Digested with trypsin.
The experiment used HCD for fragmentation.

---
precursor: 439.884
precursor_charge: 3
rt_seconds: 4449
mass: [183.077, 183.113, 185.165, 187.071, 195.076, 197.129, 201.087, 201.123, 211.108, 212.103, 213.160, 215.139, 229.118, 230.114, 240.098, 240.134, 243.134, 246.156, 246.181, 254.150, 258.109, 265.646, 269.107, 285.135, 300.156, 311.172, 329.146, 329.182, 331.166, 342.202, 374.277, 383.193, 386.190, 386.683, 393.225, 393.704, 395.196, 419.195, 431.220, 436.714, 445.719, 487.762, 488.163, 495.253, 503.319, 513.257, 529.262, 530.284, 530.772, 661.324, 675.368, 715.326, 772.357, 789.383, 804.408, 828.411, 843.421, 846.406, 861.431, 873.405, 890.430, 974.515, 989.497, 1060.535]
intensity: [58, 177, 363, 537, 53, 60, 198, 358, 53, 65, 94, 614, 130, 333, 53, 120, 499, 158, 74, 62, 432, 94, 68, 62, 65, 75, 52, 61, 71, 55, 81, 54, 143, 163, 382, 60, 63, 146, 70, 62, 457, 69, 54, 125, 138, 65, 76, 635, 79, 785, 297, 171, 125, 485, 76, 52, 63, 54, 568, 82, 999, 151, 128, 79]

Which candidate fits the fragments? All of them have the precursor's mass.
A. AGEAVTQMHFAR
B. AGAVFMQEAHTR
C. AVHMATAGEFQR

The answer is AGEAVTQMHFAR, option A.

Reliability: 0.99
Explained peaks:
183.077: EA-H2O internal
183.113: VT-H2O internal
187.071: GE internal
201.087: EA internal
201.123: VT internal
230.114: a3
240.098: b3-H2O
246.156: y2
258.109: b3
265.646: y4^2
269.107: MH internal
285.135: HF internal
300.156: EAV internal
311.172: VTQ-H2O internal
329.146: b4
329.182: VTQ internal
331.166: y5^2
386.683: y6-NH3^2
393.225: y3
395.196: y6^2
436.714: y7-H2O^2
445.719: y7^2
495.253: y8^2
513.257: y4-NH3
529.262: b6
530.284: y4
530.772: y9^2
661.324: y5
772.357: y6-NH3
789.383: y6
873.405: y7-NH3
890.430: y7
989.497: y8
1060.535: y9
Looks chimeric with: LEVLGEGDEKVK (3+, m/z 439.24): b2 243.134, y2 246.181, b3 342.202, y3 374.277, y4 503.319, y6 675.368, y7 804.408, y8 861.431, y9 974.515